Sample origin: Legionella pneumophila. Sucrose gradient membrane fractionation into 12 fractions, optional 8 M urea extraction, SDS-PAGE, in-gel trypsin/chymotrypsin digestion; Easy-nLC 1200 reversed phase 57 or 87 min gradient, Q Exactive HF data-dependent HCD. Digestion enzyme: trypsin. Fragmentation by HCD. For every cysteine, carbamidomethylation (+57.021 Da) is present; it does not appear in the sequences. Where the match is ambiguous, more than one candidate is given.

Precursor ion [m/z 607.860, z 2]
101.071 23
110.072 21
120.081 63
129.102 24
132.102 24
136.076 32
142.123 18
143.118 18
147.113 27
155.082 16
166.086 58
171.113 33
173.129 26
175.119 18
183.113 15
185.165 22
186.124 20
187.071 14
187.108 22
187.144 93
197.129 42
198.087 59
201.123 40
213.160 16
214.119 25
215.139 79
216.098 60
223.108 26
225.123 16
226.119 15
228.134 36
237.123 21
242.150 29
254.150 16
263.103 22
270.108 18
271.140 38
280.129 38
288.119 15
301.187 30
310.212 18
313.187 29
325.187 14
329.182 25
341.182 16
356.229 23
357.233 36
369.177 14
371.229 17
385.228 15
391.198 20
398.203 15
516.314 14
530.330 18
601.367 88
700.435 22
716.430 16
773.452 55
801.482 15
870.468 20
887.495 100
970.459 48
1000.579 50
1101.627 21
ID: ITINGSLQQLK (prob. 0.99)
PTMs: none
Chemical formula: C53H95N15O17
Theoretical neutral mass: 1213.7030 Da
Cleavages seen: 7 of 10
Precursor neutral mass: 1213.705 Da
Annotation: 101.071 (imm. Q); 129.102 (y(1)-H2O); 147.113 (y(1)); 187.144 (a(2)); 197.129 (b(2)-H2O); 215.139 (b(2)); 310.212 (b(3)-H2O); 329.182 (internal TIN); 371.229 (y(3)-NH3); 516.314 (y(4)); 716.430 (y(6)); 773.452 (y(7)); 870.468 (y(8)-NH3); 887.495 (y(8)); 1000.579 (y(9)); 1101.627 (y(10))